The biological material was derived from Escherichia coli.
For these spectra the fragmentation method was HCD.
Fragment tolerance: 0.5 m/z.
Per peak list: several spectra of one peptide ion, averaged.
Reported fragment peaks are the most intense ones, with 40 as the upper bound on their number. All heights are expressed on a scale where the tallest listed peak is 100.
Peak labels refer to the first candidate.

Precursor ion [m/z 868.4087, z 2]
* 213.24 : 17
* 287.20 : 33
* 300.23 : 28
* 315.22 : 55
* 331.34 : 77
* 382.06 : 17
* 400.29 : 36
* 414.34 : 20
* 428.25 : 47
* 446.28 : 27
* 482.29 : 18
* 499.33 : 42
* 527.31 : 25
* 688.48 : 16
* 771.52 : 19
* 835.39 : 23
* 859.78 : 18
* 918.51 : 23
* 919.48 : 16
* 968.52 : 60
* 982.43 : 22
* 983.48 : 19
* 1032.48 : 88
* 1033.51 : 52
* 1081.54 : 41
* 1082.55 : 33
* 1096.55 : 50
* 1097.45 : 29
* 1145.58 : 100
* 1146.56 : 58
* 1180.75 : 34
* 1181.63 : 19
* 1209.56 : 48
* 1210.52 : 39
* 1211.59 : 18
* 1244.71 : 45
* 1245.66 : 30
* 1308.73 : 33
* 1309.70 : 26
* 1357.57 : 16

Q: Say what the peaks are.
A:
- a4, 287.20
- b4, 315.22
- y3, 331.34
- a5, 400.29
- b5, 428.25
- y4, 446.28
- a6, 499.33
- b6, 527.31
- y6, 688.48
- y7, 835.39
- p-H2O^2, 859.78
- y8, 982.43
- y9, 1096.55
- y9 M+1, 1097.45
- b11-NH3, 1145.58
- b11-NH3 M+1, 1146.56
- y10, 1209.56
- y10 M+1, 1210.52
- y11, 1308.73
- y11 M+1, 1309.70

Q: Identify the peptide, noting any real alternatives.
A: GAGEIVLNM(ox)M(ox)NQDGVR 99%

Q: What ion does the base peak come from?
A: m/z 1145.58 represents b11-NH3, namely the first 11 residues (GAGEIVLNMMN), charge 1+ after loss of ammonia.

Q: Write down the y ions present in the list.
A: y3, y4, y6, y7, y8, y9, y10 and y11.

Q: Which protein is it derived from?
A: Imidazole glycerol phosphate synthase subunit HisF (hisF, P60664), residues 170 to 185.